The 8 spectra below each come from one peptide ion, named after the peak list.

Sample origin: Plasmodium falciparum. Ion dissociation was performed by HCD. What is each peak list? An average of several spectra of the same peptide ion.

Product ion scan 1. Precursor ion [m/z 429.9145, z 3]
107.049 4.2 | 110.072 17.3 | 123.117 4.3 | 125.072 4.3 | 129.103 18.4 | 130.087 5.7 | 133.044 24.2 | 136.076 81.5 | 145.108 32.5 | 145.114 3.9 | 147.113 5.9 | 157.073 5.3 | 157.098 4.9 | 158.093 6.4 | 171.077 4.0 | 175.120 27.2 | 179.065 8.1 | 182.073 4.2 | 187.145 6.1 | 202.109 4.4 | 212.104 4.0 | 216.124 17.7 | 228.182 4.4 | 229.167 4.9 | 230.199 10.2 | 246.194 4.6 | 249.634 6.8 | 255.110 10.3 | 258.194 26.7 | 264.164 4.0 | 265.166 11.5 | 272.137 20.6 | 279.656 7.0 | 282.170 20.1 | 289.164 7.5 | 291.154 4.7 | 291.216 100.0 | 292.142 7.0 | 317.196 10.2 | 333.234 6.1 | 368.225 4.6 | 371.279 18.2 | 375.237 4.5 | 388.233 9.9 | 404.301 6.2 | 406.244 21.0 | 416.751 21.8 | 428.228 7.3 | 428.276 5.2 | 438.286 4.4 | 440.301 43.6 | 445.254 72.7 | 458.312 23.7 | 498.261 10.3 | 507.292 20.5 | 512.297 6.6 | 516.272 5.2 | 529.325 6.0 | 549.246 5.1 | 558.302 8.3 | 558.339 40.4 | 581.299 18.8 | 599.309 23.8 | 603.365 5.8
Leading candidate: [iTRAQ4plex]-HFSTILGVNR
Confidence: high, 99%
Calculated monoisotopic mass: 1286.7217 Da
Identified fragments: 175.120: y1 | 289.164: y2 | 388.233: y3 | 445.254: y4 | 558.339: y5 | 282.170: b1 | 516.272: b3 | 158.093: y1-17 | 272.137: y2-17 | 428.228: y4-17 | 498.261: b3-18 | 249.634: b3-18(2+) | 599.309: b4-18 | 110.072: Imm-H | 145.108: cleaved tag

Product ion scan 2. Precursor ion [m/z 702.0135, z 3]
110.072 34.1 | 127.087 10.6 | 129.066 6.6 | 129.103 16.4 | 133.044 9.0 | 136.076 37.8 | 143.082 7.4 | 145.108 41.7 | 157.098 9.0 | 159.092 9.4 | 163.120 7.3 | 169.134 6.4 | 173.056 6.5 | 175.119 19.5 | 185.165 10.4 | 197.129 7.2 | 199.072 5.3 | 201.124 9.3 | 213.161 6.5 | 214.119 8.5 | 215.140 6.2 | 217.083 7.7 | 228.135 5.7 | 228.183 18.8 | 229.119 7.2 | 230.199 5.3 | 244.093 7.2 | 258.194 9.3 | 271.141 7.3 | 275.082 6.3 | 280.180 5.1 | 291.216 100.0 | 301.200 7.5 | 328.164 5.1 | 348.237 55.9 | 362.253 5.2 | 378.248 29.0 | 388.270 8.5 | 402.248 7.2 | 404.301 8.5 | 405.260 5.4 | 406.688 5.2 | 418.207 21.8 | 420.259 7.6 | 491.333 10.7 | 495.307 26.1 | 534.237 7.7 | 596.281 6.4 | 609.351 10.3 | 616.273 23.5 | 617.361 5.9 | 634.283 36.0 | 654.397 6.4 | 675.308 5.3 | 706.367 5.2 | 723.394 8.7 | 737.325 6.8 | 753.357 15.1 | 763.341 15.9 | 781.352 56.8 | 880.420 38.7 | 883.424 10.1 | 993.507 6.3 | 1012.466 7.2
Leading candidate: [iTRAQ4plex]-GTDDTFVIVEC[Carbamidomethyl]NNFGK[iTRAQ4plex]
Confidence: high, 99%
Calculated monoisotopic mass: 2103.0186 Da
Identified fragments: 291.216: y1 | 348.237: y2 | 495.307: y3 | 609.351: y4 | 723.394: y5 | 883.424: y6 | 1012.466: y7 | 418.207: b3 | 634.283: b5 | 781.352: b6 | 880.420: b7 | 993.507: b8 | 706.367: y5-17 | 616.273: b5-18 | 763.341: b6-18 | 753.357: a6 | 185.165: internal VI-28 | 199.072: internal TD-18 | 201.124: internal VE-28 | 213.161: internal VI | 217.083: internal TD | 229.119: internal VE | 275.082: internal C[Carbamidomethyl]N | 133.044: Imm-C(cam) | 145.108: cleaved tag

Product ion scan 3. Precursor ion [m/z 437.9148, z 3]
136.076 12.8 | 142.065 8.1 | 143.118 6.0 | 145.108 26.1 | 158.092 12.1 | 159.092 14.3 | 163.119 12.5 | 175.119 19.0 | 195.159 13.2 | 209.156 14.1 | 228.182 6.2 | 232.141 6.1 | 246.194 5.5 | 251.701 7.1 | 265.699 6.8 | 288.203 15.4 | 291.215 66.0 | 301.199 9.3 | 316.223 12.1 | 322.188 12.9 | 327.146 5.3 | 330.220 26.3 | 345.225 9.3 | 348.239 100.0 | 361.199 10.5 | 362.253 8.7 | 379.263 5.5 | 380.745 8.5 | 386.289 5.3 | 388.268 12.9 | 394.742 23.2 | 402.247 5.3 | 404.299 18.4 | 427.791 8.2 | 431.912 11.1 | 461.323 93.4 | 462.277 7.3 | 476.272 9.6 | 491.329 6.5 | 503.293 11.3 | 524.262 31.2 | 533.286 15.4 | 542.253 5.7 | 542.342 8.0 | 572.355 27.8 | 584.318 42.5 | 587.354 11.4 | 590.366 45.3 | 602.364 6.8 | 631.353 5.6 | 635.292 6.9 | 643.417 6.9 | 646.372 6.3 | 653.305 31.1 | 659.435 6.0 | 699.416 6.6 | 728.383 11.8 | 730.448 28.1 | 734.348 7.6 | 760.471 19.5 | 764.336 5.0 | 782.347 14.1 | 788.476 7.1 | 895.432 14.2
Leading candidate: [iTRAQ4plex]-K[iTRAQ4plex]LEEYWR
Confidence: high, 99%
Calculated monoisotopic mass: 1310.7227 Da
Identified fragments: 175.119: y1 | 361.199: y2 | 524.262: y3 | 653.305: y4 | 782.347: y5 | 895.432: y6 | 209.156: b1(2+) | 265.699: b2(2+) | 659.435: b3 | 330.220: b3(2+) | 788.476: b4 | 394.742: b4(2+) | 476.272: b5(2+) | 158.092: y1-17 | 635.292: y4-18 | 764.336: y5-18 | 760.471: a4 | 431.912: precursor-18(3+) | 136.076: Imm-Y | 159.092: Imm-W | 145.108: cleaved tag

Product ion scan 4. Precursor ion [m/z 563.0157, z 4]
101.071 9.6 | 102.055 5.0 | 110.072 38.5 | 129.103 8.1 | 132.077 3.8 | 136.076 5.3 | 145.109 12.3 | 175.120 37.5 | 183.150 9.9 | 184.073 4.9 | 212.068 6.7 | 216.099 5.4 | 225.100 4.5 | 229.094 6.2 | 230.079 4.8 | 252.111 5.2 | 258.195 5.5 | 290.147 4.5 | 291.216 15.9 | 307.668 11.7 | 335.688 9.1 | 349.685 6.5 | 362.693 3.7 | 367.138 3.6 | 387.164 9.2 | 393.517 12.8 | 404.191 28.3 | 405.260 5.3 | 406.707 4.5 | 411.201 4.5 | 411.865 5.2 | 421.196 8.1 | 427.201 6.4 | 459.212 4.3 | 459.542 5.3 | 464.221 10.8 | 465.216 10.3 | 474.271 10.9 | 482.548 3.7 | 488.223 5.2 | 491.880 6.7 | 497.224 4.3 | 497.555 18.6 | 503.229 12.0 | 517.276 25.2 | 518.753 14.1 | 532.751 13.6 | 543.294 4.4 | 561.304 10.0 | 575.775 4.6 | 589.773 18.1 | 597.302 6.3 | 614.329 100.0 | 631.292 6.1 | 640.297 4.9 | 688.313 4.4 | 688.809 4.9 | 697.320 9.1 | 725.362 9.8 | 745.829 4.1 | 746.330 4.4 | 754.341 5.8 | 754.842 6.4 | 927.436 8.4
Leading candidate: [iTRAQ4plex]-ISESHNDHNTNNQPINDR
Confidence: high, 99%
Calculated monoisotopic mass: 2248.0339 Da
Identified fragments: 175.120: y1 | 290.147: y2 | 404.191: y3 | 517.276: y4 | 614.329: y5 | 307.668: y5(2+) | 258.195: b1 | 474.271: b3 | 561.304: b4 | 349.685: b5(2+) | 406.707: b6(2+) | 927.436: b7 | 464.221: b7(2+) | 532.751: b8(2+) | 589.773: b9(2+) | 393.517: b9(3+) | 640.297: b10(2+) | 427.201: b10(3+) | 697.320: b11(2+) | 465.216: b11(3+) | 754.341: b12(2+) | 503.229: b12(3+) | 387.164: y3-17 | 597.302: y5-17 | 725.362: y6-17 | 362.693: y6-18(2+) | 543.294: b4-18 | 631.292: b10-18(2+) | 688.313: b11-18(2+) | 688.809: b11-17(2+) | 745.829: b12-17(2+) | 216.099: internal NT | 225.100: internal SH | 229.094: internal NN | 230.079: internal ND | 252.111: internal HN | 367.138: internal HND | 101.071: Imm-Q | 102.055: Imm-E | 110.072: Imm-H | 145.109: cleaved tag | 746.330: b12-17(2+)+i | 754.842: b12(2+)+i

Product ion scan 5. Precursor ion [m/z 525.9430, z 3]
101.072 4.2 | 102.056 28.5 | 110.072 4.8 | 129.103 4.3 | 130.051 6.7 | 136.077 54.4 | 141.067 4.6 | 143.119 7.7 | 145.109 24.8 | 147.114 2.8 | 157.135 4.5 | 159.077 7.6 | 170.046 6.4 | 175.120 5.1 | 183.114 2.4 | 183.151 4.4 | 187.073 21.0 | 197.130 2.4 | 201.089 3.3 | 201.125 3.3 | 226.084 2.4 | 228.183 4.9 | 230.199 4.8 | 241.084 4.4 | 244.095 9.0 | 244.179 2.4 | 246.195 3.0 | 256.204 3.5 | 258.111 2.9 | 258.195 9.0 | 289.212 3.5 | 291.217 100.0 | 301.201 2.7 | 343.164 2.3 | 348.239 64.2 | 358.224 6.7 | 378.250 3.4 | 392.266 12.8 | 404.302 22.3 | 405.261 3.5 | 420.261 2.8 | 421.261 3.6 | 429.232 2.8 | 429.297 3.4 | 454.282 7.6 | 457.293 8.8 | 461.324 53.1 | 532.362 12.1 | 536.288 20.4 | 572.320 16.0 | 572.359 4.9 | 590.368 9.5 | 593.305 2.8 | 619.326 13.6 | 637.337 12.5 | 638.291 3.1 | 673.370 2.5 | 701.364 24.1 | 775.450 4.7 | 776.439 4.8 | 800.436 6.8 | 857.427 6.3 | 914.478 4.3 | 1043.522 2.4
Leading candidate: [iTRAQ4plex]-IYDTYGEEGLK[iTRAQ4plex]
Confidence: high, 99%
Calculated monoisotopic mass: 1574.8072 Da
Identified fragments: 291.217: y1 | 404.302: y2 | 461.324: y3 | 590.368: y4 | 776.439: y6 | 258.195: b1 | 421.261: b2 | 536.288: b3 | 637.337: b4 | 857.427: b6 | 572.359: y4-18 | 619.326: b4-18 | 230.199: a1 | 159.077: internal GE-28 | 187.073: internal GE | 102.056: Imm-E | 136.077: Imm-Y | 145.109: cleaved tag

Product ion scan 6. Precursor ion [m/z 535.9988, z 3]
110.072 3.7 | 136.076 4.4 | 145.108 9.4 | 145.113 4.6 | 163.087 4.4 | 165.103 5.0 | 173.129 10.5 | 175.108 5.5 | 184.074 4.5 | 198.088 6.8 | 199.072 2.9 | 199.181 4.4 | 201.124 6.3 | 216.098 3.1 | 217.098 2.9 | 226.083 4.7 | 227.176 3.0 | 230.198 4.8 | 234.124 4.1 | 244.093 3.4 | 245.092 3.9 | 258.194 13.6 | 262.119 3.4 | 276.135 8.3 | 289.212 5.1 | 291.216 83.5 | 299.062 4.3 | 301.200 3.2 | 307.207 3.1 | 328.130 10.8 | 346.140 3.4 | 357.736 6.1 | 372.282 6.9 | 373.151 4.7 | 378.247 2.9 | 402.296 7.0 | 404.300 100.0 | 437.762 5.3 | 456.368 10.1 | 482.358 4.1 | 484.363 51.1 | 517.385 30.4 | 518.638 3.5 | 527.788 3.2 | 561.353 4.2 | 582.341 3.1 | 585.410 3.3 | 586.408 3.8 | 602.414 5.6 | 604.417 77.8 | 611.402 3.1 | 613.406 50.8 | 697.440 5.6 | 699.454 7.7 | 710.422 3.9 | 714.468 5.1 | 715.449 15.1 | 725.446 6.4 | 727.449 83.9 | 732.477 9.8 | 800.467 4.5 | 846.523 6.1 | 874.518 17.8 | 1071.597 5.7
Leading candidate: [iTRAQ4plex]-ILIENFQSLLK[iTRAQ4plex]
Confidence: high, 99%
Calculated monoisotopic mass: 1604.9745 Da
Identified fragments: 291.216: y1 | 404.300: y2 | 517.385: y3 | 604.417: y4 | 732.477: y5 | 258.194: b1 | 484.363: b3 | 613.406: b4 | 727.449: b5 | 874.518: b6 | 586.408: y4-18 | 714.468: y5-18 | 715.449: y5-17 | 357.736: y5-18(2+) | 710.422: b5-17 | 1071.597: b8-18 | 230.198: a1 | 456.368: a3 | 585.410: a4 | 699.454: a5 | 846.523: a6 | 173.129: internal SL-28 | 198.088: internal QS-18 | 199.181: internal LI-28 | 201.124: internal SL | 216.098: internal QS | 226.083: internal EN-18 | 227.176: internal LI | 234.124: internal NF-28 | 244.093: internal EN | 262.119: internal NF | 276.135: internal FQ | 145.108: cleaved tag

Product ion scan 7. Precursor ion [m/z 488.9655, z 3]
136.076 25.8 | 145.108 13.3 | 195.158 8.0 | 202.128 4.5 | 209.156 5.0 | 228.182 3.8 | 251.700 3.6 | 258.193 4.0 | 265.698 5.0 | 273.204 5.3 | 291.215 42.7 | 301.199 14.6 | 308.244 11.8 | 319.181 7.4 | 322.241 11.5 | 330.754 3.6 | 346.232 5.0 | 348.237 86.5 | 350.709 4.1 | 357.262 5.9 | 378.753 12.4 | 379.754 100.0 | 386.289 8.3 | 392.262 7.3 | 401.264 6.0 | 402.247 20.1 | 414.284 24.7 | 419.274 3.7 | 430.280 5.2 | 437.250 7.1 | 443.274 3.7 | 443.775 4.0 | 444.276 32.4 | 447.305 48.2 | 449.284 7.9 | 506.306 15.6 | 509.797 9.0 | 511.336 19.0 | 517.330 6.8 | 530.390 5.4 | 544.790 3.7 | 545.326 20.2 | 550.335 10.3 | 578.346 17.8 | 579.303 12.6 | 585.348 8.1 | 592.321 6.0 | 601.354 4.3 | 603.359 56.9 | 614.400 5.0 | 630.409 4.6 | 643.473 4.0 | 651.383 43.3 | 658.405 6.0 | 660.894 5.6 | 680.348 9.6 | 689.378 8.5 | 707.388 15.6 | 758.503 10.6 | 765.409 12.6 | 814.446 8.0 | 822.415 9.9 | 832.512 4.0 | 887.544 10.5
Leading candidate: [iTRAQ4plex]-K[iTRAQ4plex]LIDEMVGK[iTRAQ4plex]
Confidence: high, 99%
Calculated monoisotopic mass: 1463.8747 Da
Identified fragments: 291.215: y1 | 348.237: y2 | 447.305: y3 | 578.346: y4 | 707.388: y5 | 822.415: y6 | 209.156: b1(2+) | 530.390: b2 | 265.698: b2(2+) | 643.473: b3 | 322.241: b3(2+) | 758.503: b4 | 379.754: b4(2+) | 887.544: b5 | 444.276: b5(2+) | 509.797: b6(2+) | 273.204: y1-18 | 430.280: y3-17 | 689.378: y5-18 | 145.108: cleaved tag

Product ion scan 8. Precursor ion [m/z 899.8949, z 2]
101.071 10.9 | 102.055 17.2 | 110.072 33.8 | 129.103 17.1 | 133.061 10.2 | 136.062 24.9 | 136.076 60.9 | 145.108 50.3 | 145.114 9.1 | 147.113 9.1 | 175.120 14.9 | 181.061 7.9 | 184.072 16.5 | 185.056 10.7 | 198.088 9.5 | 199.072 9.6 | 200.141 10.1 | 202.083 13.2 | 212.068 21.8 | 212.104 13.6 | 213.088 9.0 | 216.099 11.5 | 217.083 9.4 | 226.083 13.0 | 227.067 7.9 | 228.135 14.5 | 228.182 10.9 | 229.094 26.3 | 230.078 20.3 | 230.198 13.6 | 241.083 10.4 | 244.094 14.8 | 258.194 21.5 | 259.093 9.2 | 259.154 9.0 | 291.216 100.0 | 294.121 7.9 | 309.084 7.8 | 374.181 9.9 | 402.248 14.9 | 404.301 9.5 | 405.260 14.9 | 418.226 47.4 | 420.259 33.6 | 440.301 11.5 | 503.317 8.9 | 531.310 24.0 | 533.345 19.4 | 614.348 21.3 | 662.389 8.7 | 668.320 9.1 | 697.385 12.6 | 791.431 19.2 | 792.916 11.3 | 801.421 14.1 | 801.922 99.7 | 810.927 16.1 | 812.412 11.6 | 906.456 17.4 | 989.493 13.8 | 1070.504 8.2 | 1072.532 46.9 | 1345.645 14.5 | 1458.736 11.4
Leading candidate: [iTRAQ4plex]-IC[Carbamidomethyl]IT[Phospho]T[Phospho]DEEIEK[iTRAQ4plex]
Confidence: high, 99%
Calculated monoisotopic mass: 1797.7752 Da
Identified fragments: 291.216: y1 | 420.259: y2 | 533.345: y3 | 662.389: y4 | 791.431: y5 | 906.456: y6 | 258.194: b1 | 418.226: b2 | 531.310: b3 | 402.248: y2-18 | 989.493: y7-98 | 614.348: b4-98 | 230.198: a1 | 503.317: a3 | 102.055: Imm-E | 145.108: cleaved tag